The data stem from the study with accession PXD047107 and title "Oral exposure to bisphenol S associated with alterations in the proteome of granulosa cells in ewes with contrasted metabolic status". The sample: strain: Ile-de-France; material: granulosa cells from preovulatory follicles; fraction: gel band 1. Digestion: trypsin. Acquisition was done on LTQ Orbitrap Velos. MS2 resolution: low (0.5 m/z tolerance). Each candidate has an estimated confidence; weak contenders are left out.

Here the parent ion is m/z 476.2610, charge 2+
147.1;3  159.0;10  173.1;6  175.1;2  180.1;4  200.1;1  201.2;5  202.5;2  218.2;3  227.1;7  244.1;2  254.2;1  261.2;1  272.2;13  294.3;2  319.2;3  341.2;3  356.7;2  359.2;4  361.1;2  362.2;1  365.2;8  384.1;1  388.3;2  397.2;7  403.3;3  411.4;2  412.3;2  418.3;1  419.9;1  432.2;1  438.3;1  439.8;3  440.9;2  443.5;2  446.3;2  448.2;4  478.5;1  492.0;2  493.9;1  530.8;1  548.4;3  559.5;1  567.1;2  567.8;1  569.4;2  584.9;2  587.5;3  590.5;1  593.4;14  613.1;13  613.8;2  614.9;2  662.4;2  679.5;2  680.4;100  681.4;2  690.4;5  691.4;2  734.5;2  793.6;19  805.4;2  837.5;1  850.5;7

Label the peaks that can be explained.
mz,ion
147.1,y1+
218.2,y2+
365.2,y3+
593.4,y5+
680.4,y6+
793.6,y7+
397.2,y7++
850.5,y8+
159.0,b2+
272.2,b3+
359.2,b4+
805.4,b8+
201.2,y2-NH3+
662.4,y6-H2O+
341.2,b4-H2O+
569.4,b6-H2O+
244.1,a3+
446.3,a5+
681.4,y6+ isotope

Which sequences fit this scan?
#1 TGISDIFAK (very strong, 99%)

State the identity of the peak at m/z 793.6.
The peak at m/z 793.6 is the ion y7+, which here means the last 7 residues (ISDIFAK), charge 1+.

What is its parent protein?
Nucleolin (JEQ12_010725, A0A835ZPD7), residues 790 to 798; it is shared, with other genes numbering 3.

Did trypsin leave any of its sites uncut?
No site was missed.